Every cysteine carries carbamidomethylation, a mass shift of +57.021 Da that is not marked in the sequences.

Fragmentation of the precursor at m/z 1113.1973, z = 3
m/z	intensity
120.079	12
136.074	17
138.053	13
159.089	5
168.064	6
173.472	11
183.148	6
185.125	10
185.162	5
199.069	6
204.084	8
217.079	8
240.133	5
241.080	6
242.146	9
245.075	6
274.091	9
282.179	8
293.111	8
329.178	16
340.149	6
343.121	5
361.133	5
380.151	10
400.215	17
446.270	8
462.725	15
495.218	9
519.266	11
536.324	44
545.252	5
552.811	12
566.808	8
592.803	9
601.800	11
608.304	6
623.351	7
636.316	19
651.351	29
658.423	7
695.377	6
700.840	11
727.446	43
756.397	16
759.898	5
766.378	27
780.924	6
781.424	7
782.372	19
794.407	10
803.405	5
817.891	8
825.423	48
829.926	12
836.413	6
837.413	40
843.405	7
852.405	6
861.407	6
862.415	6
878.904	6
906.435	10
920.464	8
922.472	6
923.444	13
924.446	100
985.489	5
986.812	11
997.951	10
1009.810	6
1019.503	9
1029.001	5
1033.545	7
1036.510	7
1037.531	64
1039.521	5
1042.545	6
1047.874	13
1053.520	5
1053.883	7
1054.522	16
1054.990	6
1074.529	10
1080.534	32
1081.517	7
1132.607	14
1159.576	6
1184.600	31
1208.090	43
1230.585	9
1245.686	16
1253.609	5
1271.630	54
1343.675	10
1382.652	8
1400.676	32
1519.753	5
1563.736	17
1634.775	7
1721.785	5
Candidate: VLS(+79.97)PLR(+10.01)S(+79.97)PPLIGSESAYESFLSADDK(+8.01)ASGR(+10.01) (99%)
Chemical formula: C120[13C]18H223N27[15N]10O53P2
Calculated mass: 3336.5675 Da
Precursor mass error: +0.8 ppm
Backbone bonds with an ion: 22 of 29
From protein: Microtubule-associated protein 1B (MAP1B, P46821)
Location: 1394-1423
Residues the ladder does not order: V1-S3, P4-R6, P9-L10, S13-E14, Y17-E18
Assigned peaks: 120.079 (imm. F); 136.074 (imm. Y); 185.125 (y1+); 185.162 (a2+); 199.069 (internal SE-H2O); 217.079 (internal SE); 242.146 (y2+); 282.179 (b3-H3PO4+); 293.111 (internal YE); 329.178 (y3+); 361.133 (internal GSES); 380.151 (b3+); 400.215 (y4+); 462.725 (y9++); 519.266 (y10++); 536.324 (y5+); 566.808 (b10-H3PO4++); 592.803 (y11++); 623.351 (b11-H3PO4++); 636.316 (y12++); 651.351 (y6+); 658.423 (b6-H3PO4+); 695.377 (b13-H3PO4++); 700.840 (b12++); 756.397 (b6+); 759.898 (b14-H3PO4++); 766.378 (y7+); 782.372 (y14++); 803.405 (b15-H3PO4++); 817.891 (y15++); 825.423 (b7-H3PO4+); 837.413 (y8+); 843.405 (b15-H2O++); 852.405 (b15++); 861.407 (y16++); 878.904 (b16-H2O++); 906.435 (y9-H2O+); 920.464 (b17-H3PO4++); 922.472 (b8-H3PO4+); 924.446 (y9+); 986.812 (y27+++); 997.951 (y19++); 1037.531 (y10+); 1080.534 (precursor-H3PO4+++); 1132.607 (b10-H3PO4+); 1159.576 (y22++); 1184.600 (y11+); 1208.090 (y23++); 1230.585 (b10+); 1245.686 (b11-H3PO4+); 1253.609 (y12-H2O+); 1271.630 (y12+); 1343.675 (b11+); 1400.676 (b12+); 1563.736 (y14+); 1634.775 (y15+); 1721.785 (y16+)

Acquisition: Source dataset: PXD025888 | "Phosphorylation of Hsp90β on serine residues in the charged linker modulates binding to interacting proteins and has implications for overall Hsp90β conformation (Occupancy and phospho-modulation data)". The sample was obtained from Homo sapiens. Analysis was carried out on Orbitrap Fusion.